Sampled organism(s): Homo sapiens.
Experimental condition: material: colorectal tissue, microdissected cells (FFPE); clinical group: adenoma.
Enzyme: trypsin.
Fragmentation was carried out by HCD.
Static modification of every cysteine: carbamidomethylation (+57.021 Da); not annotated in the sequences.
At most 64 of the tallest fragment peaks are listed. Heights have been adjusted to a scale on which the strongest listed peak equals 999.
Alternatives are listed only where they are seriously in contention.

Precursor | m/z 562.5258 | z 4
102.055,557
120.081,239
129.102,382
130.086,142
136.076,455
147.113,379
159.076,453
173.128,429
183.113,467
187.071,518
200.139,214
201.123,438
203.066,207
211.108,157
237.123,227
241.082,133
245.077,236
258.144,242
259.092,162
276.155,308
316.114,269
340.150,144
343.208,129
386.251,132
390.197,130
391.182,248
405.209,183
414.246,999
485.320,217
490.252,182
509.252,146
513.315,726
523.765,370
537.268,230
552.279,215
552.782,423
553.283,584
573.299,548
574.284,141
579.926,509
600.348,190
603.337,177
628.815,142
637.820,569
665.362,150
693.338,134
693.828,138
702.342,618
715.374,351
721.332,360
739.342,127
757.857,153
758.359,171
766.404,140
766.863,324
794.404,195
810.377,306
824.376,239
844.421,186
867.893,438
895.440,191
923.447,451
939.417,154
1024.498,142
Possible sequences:
  RSVAVSDEEEVEEEAERRK | 99%
Mods: none
Theoretical neutral mass: 2246.0775 Da
Error: -1.5 ppm
From protein: ATPase MORC2 (MORC2, Q9Y6X9)
Taxon: Homo sapiens
Neutral mass: 2246.074 Da
Order not fixed by the main ion series: R1-V3, E12-R18
Explained peaks:
immonium E 102.06
y1-H2O 129.10
y1-NH3 130.09
y1 147.11
internal SVA 258.14
b3 343.21
a4 386.25
b4 414.25
a5 485.32
b5 513.32
y8²⁺ 523.77
y9²⁺ 573.30
b6 600.35
y10-H2O²⁺ 628.82
y10²⁺ 637.82
y11-H2O²⁺ 693.34
y11-NH3²⁺ 693.83
y11²⁺ 702.34
b7 715.37
b13-H2O²⁺ 721.33
y12-H2O²⁺ 757.86
y12-H2O²⁺ 13C 758.36
y12²⁺ 766.86
y13²⁺ 824.38
b8 844.42
y14²⁺ 867.89